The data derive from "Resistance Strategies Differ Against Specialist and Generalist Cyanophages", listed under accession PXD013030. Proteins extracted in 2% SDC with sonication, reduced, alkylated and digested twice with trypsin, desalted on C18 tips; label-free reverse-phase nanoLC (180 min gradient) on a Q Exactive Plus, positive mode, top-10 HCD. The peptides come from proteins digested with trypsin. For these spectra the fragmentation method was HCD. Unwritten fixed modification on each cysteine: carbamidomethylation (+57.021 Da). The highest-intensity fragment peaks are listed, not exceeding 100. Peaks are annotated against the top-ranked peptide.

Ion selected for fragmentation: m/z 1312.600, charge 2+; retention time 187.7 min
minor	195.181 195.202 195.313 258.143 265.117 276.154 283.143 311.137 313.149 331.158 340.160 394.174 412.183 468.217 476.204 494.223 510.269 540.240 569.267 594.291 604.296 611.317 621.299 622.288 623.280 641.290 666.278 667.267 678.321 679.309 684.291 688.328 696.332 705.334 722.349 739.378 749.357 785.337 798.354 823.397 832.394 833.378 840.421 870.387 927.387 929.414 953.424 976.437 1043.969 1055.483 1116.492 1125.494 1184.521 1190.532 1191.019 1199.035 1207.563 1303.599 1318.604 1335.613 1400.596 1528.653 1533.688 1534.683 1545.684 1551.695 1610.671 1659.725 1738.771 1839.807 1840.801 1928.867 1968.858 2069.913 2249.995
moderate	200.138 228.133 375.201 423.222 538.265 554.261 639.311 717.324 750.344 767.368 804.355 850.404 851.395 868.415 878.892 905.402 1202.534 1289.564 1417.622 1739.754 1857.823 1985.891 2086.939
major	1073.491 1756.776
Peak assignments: 276.154 y2, 423.222 y3, 554.261 y4, 717.324 y5, 804.355 y6, 905.402 y7, 976.437 y8, 1073.491 y9, 1202.534 y10, 1289.564 y11, 1417.622 y12, 1545.684 y13, 1659.725 y14, 1756.776 y15, 878.892 y15 2+, 1857.823 y16, 929.414 y16 2+, 1928.867 y17, 1985.891 y18, 2086.939 y19, 1043.969 y19 2+, 2249.995 y20, 1125.494 y20 2+, 1199.035 y21 2+, 228.133 b2, 375.201 b3, 538.265 b4, 639.311 b5, 696.332 b6, 767.368 b7, 868.415 b8, 1207.563 b11, 1551.695 b14, 258.143 y2-H2O, 1055.483 y9-H2O, 1184.521 y10-H2O, 1400.596 y12-NH3, 1528.653 y13-NH3, 1738.771 y15-H2O, 1739.754 y15-NH3, 1839.807 y16-H2O, 1840.801 y16-NH3, 1968.858 y18-NH3, 2069.913 y19-NH3, 1116.492 y20-H2O 2+, 621.299 b5-H2O, 622.288 b5-NH3, 678.321 b6-H2O, 679.309 b6-NH3, 749.357 b7-H2O, 750.344 b7-NH3, 850.404 b8-H2O, 851.395 b8-NH3, 1190.532 b11-NH3, 1318.604 b12-NH3, 1533.688 b14-H2O, 1534.683 b14-NH3, 200.138 a2, 510.269 a4, 611.317 a5, 739.378 a7, 840.421 a8, 1303.599 prec-H2O 2+, 265.117 YT internal, 283.143 FY-CO internal, 311.137 FY internal, 313.149 TPN internal, 331.158 TGAT internal, 340.160 PNQ internal, 394.174 FYT-H2O internal, 412.183 FYT internal, 468.217 PNQQ internal, 684.291 PNQQSE internal
Proposed peptide: NIFYTGATPNQQSEPATSYMFEK (99%)
Chemical formula: C117H170N28O39S
Explained intensity: 89%
Cleavages seen: 20 of 22
Precursor neutral mass: 2623.185 Da
Order not shown by the fragments: N1-I2, E22-K23